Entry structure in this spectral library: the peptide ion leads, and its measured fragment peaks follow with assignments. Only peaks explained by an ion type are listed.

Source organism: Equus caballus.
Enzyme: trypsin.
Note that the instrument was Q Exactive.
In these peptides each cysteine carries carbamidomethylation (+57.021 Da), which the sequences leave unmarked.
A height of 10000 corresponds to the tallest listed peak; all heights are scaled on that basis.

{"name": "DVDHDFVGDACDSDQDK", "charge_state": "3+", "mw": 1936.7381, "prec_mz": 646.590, "peak_list": [[101.072, 2250, "imm(Q)"], [110.072, 4978, "imm(H)"], [120.081, 5117, "imm(F)"], [129.103, 3772, "y1-18"], [130.087, 2102, "y1-17"], [133.043, 7290, "imm(C(cam))"], [147.113, 3120, "y1"], [173.056, 1584, "int GD"], [185.056, 976, "int DS-18"], [187.108, 4902, "a2"], [203.067, 1089, "int DS"], [225.099, 1212, "int DH-28"], [244.094, 2998, "int DQ"], [253.094, 4045, "int DH"], [262.140, 3633, "y2"], [276.066, 2349, "int CD"], [359.121, 987, "int DQD"], [368.121, 2539, "int DHD"], [372.188, 2048, "y3-18"], [373.173, 4263, "y3-17"], [390.200, 2915, "y3"], [434.163, 1887, "y7(2+)"], [439.195, 1136, "a4"], [446.153, 895, "int DSDQ"], [467.190, 2410, "b4"], [505.226, 2067, "y4"], [515.191, 983, "int DHDF"], [564.206, 957, "b5-18"], [582.217, 8882, "b5"], [592.259, 6226, "y5"], [701.291, 2913, "a6"], [707.286, 9702, "y6"], [729.286, 10000, "b6"], [828.354, 3889, "b7"], [850.293, 1147, "y7-17"], [867.316, 5298, "y7"], [885.370, 1000, "b8"], [938.357, 1565, "y8"], [1000.404, 4768, "b9"], [1071.438, 916, "b10"], [1110.402, 1227, "y10"]]}
Confidence in the match: 99%

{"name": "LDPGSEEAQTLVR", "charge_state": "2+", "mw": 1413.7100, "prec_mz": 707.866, "peak_list": [[127.087, 2363, "int PG-28"], [155.082, 7285, "int PG"], [175.120, 5703, "y1"], [201.124, 1866, "a2"], [224.103, 940, "int PGS-18"], [242.114, 3767, "int PGS"], [371.158, 928, "int PGSE"], [488.321, 2286, "y4"], [584.802, 2744, "y11-18(2+)"], [593.808, 9790, "y11(2+)"], [616.380, 2617, "y5"], [687.417, 5708, "y6"], [816.458, 4758, "y7"], [945.505, 3521, "y8"], [1032.535, 4597, "y9"], [1089.556, 10000, "y10"], [1186.608, 3215, "y11"]]}
Confidence in the match: 99%

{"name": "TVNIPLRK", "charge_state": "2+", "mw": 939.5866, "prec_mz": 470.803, "peak_list": [[129.103, 1600, "y1-18"], [130.087, 451, "y1-17"], [147.113, 548, "y1"], [173.129, 10000, "a2"], [183.113, 173, "b2-18"], [200.140, 1606, "int NI-28"], [201.124, 3303, "b2"], [211.145, 379, "int IP"], [214.119, 676, "int VN"], [228.135, 275, "int NI"], [286.188, 314, "y2-17"], [315.167, 1691, "b3"], [367.246, 424, "int PLR"], [496.326, 698, "y4-17"], [513.352, 4861, "y4"], [626.437, 748, "y5"], [723.456, 568, "y6-17"], [740.479, 4490, "y6"]]}
Confidence in the match: 99%

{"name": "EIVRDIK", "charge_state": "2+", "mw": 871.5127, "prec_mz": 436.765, "peak_list": [[101.108, 341, "imm(K)"], [102.056, 1830, "a1"], [112.088, 464, "imm(R-17)"], [129.103, 7856, "y1-18"], [130.087, 5576, "y1-17"], [147.113, 10000, "y1"], [215.140, 5474, "a2"], [225.124, 349, "b2-18"], [240.651, 349, "b4-18(2+)"], [242.187, 712, "y2-18"], [243.134, 961, "b2"], [243.171, 305, "y2-17"], [256.177, 284, "int VR"], [260.197, 6348, "y2"], [272.136, 534, "int RD"], [324.193, 300, "b3-18"], [371.205, 551, "int VRD"], [427.759, 704, "precursor-18(2+)"], [480.294, 908, "b4-18"], [484.288, 835, "int IVRD"], [498.305, 924, "b4"], [514.296, 333, "y4-17"], [531.326, 598, "y4"], [595.321, 5415, "b5-18"], [612.385, 474, "y5-18"], [613.331, 8198, "b5"], [630.395, 3325, "y5"], [698.421, 754, "a6"], [708.408, 512, "b6-18"], [726.415, 679, "b6"], [743.486, 484, "y6"]]}
Confidence in the match: 99%